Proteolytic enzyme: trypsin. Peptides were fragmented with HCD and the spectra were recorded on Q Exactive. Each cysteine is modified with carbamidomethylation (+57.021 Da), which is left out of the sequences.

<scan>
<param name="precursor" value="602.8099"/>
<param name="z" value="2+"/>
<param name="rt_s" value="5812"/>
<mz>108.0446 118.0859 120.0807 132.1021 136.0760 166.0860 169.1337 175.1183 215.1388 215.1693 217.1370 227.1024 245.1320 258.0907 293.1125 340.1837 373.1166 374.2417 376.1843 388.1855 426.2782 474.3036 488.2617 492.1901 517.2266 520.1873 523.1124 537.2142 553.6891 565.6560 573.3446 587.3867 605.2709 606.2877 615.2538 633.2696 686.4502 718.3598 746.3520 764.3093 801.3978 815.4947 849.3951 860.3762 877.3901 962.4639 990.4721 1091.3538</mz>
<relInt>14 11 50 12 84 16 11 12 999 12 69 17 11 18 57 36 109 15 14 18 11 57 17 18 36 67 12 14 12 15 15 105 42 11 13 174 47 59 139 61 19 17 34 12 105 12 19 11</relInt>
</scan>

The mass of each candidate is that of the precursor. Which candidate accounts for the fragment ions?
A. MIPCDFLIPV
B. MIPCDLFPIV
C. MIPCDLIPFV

A - MIPCDFLIPV. Counting the matched b and y ions gives 6 for A, 3 for B and 2 for C.

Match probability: 0.98
Ion assignments: 118.0859 y1; 120.0807 immonium F; 215.1388 y2; 217.1370 a2; 245.1320 b2; 258.0907 PC internal; 373.1166 PCD internal; 374.2417 FLI internal; 376.1843 DFL internal; 520.1873 PCDF internal; 633.2696 PCDFL internal; 746.3520 PCDFLI internal; 764.3093 b6; 849.3951 a7; 877.3901 b7; 990.4721 b8